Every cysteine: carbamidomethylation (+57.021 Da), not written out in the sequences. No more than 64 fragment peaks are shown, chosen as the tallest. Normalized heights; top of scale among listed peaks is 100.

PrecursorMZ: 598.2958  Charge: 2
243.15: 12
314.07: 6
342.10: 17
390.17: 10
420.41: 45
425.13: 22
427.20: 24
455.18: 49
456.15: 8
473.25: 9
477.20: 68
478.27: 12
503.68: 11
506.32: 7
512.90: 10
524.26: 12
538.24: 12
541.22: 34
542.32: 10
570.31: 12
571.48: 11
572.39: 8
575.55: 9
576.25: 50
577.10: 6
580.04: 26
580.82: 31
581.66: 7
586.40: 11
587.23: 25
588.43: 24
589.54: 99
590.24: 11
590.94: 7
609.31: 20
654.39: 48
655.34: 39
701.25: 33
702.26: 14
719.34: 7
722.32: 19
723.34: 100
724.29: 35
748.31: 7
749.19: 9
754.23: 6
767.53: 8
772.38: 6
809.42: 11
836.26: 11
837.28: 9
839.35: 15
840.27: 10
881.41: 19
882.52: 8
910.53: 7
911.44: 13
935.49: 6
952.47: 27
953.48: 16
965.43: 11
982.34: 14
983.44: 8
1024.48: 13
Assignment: ETEIFVSDGAK 0.99
Mods: none
Formula: C52H82N12O20
Calculated monoisotopic mass: 1194.5768 Da
Explained intensity: 43%
Protein: Aminotransferase class I/classII large domain-containing protein (KP509_13G050800, A0A8T2TFE8)
Residues: 201-211
Species: Ceratopteris richardii
Observed mass: 1194.577 Da
Interpreted peaks:
- 342.10: b3-H2O
- 390.17: y4
- 455.18: b4-H2O
- 456.15: b4-H2O isotope
- 473.25: b4
- 477.20: y5
- 478.27: y5 isotope
- 576.25: y6
- 577.10: y6 isotope
- 589.54: p-H2O^2
- 701.25: b6-H2O
- 702.26: b6-H2O isotope
- 719.34: b6
- 723.34: y7
- 724.29: y7 isotope
- 836.26: y8
- 965.43: y9

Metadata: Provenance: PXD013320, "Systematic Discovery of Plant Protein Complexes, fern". Taxonomy: Ceratopteris richardii. Conditions of this sample: run type: fraction series; material: frond extract; extract: native extract, size exclusion chromatography. The sample was digested using trypsin. Instrument | Orbitrap Fusion. Fragment m/z values are accurate only to about 0.5.